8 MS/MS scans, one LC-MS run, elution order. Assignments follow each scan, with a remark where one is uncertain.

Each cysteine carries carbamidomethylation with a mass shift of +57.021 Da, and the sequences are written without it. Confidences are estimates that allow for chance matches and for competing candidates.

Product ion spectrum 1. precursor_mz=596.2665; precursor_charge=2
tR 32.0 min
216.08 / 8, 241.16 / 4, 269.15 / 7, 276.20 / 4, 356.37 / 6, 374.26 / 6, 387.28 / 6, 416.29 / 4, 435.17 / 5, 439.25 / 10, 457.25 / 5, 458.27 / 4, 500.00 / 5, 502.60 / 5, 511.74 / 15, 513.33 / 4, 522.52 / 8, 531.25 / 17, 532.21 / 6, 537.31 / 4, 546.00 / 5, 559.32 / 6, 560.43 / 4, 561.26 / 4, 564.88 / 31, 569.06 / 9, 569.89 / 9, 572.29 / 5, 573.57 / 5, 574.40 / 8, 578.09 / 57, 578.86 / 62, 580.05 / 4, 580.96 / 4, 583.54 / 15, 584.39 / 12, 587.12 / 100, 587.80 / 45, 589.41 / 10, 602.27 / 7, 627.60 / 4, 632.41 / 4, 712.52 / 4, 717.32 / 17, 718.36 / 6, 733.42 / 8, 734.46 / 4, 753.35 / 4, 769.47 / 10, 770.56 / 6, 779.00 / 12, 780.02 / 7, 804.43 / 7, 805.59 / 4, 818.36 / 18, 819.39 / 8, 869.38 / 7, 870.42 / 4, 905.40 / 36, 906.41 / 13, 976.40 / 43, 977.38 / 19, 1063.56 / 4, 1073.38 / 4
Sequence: unidentified

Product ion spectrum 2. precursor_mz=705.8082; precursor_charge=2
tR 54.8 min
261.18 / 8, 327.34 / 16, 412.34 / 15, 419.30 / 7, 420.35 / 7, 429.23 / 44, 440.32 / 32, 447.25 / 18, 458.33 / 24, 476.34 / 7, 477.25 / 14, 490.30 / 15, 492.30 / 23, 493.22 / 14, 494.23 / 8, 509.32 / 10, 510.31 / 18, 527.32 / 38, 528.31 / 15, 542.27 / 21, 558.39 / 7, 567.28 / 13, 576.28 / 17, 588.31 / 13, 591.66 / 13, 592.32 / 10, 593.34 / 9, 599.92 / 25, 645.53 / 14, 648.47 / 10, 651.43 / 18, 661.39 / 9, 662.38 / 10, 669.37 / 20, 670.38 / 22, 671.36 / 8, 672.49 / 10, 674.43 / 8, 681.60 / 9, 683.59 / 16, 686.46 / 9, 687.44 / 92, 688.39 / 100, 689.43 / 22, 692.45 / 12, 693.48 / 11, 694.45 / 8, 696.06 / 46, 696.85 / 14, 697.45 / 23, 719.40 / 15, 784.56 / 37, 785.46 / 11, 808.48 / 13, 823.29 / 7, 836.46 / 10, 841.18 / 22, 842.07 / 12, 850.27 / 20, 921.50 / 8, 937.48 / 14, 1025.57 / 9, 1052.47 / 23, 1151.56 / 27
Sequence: VECTAMMADQVR
Match probability: 35%
Not ruled out: nothing close
Peak assignments: 490.30 = b4, 588.31 = y5, 692.45 = b6, 719.40 = y6, 823.29 = b7, 850.27 = y7, 921.50 = y8

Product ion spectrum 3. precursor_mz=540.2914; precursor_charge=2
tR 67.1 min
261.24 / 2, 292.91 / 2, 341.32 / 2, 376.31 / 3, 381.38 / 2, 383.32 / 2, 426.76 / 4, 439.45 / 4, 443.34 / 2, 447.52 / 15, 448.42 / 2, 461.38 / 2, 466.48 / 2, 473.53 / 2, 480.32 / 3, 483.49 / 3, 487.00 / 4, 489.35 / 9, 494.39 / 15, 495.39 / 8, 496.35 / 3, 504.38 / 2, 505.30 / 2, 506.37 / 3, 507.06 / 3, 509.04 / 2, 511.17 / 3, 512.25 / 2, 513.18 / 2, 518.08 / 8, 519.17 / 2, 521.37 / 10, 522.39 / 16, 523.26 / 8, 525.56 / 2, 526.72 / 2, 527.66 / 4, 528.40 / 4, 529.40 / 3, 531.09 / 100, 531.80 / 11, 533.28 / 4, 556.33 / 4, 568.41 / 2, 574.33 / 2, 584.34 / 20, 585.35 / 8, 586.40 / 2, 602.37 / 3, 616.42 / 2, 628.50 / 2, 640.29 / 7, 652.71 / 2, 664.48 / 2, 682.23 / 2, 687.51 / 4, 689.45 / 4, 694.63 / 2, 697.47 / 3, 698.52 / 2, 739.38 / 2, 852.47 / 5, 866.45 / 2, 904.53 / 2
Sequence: QVYSILDNK
Match probability: 80%
Not ruled out: nothing close
Peak assignments: 376.31 = y3, 489.35 = y4, 531.09 = parent-H2O 2+, 574.33 = b5-NH3, 584.34 = y5-H2O, 602.37 = y5, 687.51 = b6-NH3, 689.45 = y6, 852.47 = y7

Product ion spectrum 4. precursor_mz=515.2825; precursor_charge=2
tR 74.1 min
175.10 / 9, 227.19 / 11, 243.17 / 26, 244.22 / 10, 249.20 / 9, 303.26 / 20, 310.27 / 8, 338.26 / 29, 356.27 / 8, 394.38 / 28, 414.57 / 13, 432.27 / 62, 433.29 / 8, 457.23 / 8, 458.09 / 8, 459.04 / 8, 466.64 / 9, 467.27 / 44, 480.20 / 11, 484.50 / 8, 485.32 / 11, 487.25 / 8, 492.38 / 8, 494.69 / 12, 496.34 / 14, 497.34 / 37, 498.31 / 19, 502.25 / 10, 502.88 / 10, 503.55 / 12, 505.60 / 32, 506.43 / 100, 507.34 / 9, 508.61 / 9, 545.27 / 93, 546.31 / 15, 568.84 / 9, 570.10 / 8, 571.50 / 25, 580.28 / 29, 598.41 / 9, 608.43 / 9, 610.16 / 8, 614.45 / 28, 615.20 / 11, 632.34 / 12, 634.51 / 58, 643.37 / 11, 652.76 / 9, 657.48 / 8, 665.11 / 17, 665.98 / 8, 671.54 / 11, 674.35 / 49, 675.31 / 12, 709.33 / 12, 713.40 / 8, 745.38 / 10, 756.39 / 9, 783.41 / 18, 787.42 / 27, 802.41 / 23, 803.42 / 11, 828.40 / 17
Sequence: ELLELEQR
Match probability: 95%
Not ruled out: nothing close
Peak assignments: 175.10 = y1, 243.17 = b2, 303.26 = y2, 338.26 = b3-H2O, 356.27 = b3, 394.38 = y6 2+, 432.27 = y3, 433.29 = y3 13C, 457.23 = a4, 467.27 = b4-H2O, 485.32 = b4, 506.43 = parent-H2O 2+, 545.27 = y4, 546.31 = y4 13C, 598.41 = b5, 674.35 = y5, 675.31 = y5 13C, 787.42 = y6

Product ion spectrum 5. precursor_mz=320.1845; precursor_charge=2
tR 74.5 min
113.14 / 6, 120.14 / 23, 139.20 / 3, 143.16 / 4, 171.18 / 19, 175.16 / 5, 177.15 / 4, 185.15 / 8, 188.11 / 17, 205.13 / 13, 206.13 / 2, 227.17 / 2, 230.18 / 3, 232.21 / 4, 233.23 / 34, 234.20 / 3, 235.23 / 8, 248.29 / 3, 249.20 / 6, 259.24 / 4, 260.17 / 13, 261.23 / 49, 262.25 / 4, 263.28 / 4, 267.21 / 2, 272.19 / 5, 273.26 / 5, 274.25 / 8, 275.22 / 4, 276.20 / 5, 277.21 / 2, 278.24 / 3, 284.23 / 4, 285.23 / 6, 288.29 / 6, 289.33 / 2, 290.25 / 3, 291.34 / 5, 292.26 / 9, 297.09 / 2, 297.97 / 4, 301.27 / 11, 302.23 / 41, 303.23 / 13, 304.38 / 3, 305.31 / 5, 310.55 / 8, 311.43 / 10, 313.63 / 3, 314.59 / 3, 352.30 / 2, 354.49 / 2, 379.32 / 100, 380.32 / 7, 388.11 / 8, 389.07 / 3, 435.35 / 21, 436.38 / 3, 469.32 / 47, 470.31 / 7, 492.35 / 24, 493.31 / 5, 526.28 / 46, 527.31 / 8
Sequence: no confident match

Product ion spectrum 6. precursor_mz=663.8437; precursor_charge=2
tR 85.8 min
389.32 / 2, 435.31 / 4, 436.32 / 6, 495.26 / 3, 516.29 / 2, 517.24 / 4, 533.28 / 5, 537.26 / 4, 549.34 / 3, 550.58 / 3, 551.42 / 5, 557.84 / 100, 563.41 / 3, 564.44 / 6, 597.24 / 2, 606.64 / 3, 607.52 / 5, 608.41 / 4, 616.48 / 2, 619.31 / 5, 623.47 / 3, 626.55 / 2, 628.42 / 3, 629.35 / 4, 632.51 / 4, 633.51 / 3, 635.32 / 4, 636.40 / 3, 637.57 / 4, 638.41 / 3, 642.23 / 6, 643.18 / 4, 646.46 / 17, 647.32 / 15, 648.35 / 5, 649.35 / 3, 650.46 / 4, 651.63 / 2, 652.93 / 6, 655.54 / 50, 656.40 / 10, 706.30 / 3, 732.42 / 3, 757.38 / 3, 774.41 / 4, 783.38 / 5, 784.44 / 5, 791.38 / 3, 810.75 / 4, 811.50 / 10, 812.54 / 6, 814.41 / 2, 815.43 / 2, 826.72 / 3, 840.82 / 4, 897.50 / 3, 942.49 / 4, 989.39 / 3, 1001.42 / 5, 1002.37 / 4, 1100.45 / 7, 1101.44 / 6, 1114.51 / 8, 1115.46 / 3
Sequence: no reliable match

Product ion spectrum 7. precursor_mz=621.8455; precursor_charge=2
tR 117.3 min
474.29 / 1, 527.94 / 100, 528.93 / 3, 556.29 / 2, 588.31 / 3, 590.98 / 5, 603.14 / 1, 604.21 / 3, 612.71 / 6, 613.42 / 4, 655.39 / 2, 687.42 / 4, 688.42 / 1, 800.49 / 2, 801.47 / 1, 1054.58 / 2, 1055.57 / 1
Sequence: unidentified

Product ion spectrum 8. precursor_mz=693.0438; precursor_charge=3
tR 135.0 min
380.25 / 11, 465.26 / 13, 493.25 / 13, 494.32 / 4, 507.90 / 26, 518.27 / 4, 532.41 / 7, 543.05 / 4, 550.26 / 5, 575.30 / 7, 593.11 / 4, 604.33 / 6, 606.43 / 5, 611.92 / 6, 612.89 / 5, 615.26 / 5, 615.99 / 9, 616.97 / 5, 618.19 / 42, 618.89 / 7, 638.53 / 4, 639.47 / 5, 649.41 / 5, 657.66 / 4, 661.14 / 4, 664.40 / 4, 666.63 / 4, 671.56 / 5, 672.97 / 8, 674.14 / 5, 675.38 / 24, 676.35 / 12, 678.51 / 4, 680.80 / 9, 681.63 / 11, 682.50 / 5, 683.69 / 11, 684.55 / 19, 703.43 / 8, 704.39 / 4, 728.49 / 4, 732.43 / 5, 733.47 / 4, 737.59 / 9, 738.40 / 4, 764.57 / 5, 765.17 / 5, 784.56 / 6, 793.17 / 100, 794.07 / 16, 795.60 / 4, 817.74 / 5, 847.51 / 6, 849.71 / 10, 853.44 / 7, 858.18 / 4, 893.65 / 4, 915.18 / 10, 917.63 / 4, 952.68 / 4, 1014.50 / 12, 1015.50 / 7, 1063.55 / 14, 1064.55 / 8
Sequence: [Gln->pyro-Glu]-QNPGIGFRPIPDVQSTLVR
Match probability: 99%
Not ruled out: nothing close
Peak assignments: 380.25 = b4, 465.26 = a5, 493.25 = b5, 494.32 = b5 13C, 507.90 = y9 2+, 550.26 = b6, 575.30 = y5, 618.19 = y17 3+, 703.43 = y6, 704.39 = y6 13C, 764.57 = y13 2+, 793.17 = y14 2+, 849.71 = y15 2+, 853.44 = b8, 1014.50 = y9, 1015.50 = y9 13C, 1063.55 = b10, 1064.55 = b10 13C

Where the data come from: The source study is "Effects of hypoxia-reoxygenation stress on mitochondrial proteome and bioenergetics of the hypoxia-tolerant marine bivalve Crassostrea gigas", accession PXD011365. This one is from Magallana gigas. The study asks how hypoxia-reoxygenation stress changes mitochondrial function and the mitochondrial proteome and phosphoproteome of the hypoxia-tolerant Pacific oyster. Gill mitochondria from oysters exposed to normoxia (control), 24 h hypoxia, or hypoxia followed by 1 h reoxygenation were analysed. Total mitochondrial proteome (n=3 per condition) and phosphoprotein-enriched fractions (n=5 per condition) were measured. The sample: material: gill mitochondria; extract: phosphoprotein-enriched mitochondrial proteins. Proteolysis: trypsin. The experiment used CID for fragmentation. Fragment tolerance: 0.5 m/z.